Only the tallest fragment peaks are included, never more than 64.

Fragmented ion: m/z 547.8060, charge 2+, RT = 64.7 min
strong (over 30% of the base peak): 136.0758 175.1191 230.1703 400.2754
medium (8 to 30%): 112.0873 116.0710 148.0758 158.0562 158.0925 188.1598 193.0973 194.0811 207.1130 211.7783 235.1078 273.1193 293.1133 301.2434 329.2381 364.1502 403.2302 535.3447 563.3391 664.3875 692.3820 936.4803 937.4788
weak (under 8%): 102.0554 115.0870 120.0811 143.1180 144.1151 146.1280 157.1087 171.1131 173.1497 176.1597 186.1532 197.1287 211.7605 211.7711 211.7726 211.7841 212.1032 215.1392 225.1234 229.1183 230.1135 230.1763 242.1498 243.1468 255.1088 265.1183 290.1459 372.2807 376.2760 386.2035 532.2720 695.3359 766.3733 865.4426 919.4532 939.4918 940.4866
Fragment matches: y1 at 175.1191 | y2 at 290.1459 | y3 at 403.2302 | y4 at 532.2720 | y5 at 695.3359 | y6 at 766.3733 | b1 at 329.2381 | b2 at 400.2754 | b3 at 563.3391 | b4 at 692.3820 | y1-18 at 157.1087 | y1-17 at 158.0925 | y2-17 at 273.1193 | y3-17 at 386.2035 | a1 at 301.2434 | a2 at 372.2807 | a3 at 535.3447 | a4 at 664.3875 | int AY-28 at 207.1130 | int ID at 229.1183 | int AY at 235.1078 | int YE-28 at 265.1183 | int YE at 293.1133 | int AYE at 364.1502 | immonium E at 102.0554 | immonium R-17 at 112.0873 | immonium Y at 136.0758 | cleaved tag at 230.1703
Assignment: (+229.16)-VAYEIDR [0.99]
PTMs: a TMT 6/10/11-plex tag on the N-terminus; Precursor mass error: +0.3 ppm; Explained intensity: 72%; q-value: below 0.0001; Protein match: Structural maintenance of chromosomes protein (SMC1, Q9VCD8); Protein positions: 653-659; Species: Drosophila melanogaster; Precursor neutral mass: 1093.597 Da; Residues whose order the peaks leave open: none

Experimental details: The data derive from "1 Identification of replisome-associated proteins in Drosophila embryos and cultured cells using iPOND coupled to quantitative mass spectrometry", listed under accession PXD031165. The sample was taken from Drosophila melanogaster. The sample: material: whole embryos; time: 3-5 h after egg laying (post-MZT); extract: iPOND streptavidin pull-down of EdU-labelled nascent chromatin; multiplexed conditions: EdU pulse and thymidine chase replicates. Peptides were produced with trypsin as the protease. Ion dissociation was performed by HCD.